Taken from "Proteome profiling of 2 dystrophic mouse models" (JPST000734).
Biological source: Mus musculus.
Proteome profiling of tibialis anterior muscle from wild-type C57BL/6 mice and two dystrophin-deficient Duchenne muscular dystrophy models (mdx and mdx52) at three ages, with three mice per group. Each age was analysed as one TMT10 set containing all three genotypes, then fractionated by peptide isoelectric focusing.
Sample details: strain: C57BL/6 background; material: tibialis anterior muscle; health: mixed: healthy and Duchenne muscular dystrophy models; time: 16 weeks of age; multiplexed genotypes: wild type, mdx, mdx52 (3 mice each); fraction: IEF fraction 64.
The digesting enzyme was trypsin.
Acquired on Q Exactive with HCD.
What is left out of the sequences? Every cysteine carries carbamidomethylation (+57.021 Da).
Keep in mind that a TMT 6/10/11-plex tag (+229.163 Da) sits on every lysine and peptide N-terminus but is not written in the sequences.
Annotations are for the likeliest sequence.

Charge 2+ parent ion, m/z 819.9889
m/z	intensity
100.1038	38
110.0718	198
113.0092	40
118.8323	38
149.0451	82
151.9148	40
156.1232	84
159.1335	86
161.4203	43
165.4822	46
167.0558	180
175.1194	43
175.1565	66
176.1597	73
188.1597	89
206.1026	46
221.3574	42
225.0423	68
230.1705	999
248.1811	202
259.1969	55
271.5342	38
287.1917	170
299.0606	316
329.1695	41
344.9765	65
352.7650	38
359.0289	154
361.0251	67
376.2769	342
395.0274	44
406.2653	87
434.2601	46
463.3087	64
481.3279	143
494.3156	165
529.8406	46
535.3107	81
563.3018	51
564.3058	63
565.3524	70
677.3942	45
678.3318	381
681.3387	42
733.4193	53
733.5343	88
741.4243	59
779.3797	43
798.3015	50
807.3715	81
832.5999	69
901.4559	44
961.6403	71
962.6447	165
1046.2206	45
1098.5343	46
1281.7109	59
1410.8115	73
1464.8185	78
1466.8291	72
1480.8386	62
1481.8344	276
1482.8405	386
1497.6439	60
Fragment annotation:
376.2769: y1 +K
733.5343: y2 +K
832.5999: y3 +V
961.6403: y4 +E
481.3279: y4^2
287.1917: b1 +G
434.2601: b2 +F
563.3018: b3 +E
678.3318: b4 +D
807.3715: b5 +E
529.8406: y5-18^2
259.1969: a1
406.2653: a2
535.3107: a3
779.3797: a5
230.1705: whole tag
Candidate: GFEDEVKK 0.99
PTMs: only the fixed ones; Chemical formula: C66[13C]12H126N13[15N]3O21; Calculated monoisotopic mass: 1637.9597 Da; Explained intensity: 39%; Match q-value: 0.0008